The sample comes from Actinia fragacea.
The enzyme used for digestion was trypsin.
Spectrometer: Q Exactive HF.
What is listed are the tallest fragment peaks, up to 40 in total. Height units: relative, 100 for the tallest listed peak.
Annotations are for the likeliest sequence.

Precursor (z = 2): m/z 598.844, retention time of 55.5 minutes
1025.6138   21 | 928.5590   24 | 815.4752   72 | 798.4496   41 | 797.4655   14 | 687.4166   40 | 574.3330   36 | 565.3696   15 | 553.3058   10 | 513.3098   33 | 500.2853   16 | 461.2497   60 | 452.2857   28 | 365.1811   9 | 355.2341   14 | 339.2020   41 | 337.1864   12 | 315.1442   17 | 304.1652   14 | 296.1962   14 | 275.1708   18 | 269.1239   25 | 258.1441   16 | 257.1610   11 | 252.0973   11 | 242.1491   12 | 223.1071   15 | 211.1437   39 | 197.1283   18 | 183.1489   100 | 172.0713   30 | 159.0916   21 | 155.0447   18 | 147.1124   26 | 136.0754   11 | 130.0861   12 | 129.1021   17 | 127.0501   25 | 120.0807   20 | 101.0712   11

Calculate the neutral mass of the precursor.
It is 1195.673 Da, since (m/z − 1.00728) × 2 gives that value.

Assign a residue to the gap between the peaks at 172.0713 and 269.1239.
Gap of 97.0526 observed, consistent with residue mass 97.0528 for proline (P).

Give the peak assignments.
| m/z | ion |
|---|---|
| 101.0712 | immonium Q |
| 129.1021 | y1-H2O |
| 130.0861 | y1-NH3 |
| 147.1124 | y1 |
| 155.0447 | b2-NH3 |
| 159.0916 | immonium W |
| 172.0713 | b2 |
| 183.1489 | PI-CO internal |
| 211.1437 | PI internal |
| 242.1491 | IQ internal |
| 252.0973 | b3-NH3 |
| 257.1610 | y2-H2O |
| 258.1441 | y2-NH3 |
| 269.1239 | b3 |
| 275.1708 | y2 |
| 315.1442 | WQ internal |
| 339.2020 | PIQ internal |
| 355.2341 | IQI internal |
| 365.1811 | b4-NH3 |
| 452.2857 | PIQI internal |
| 461.2497 | y3 |
| 513.3098 | y8++ |
| 565.3696 | PIQII internal |
| 574.3330 | y4 |
| 687.4166 | y5 |
| 798.4496 | y6-NH3 |
| 815.4752 | y6 |
| 928.5590 | y7 |
| 1025.6138 | y8 |

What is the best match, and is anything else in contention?
GNPIQIIWQK
Est. probability: 99%
Competing matches: n/a

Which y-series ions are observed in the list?
y1, y2, y3, y4, y5, y6, y7 and y8.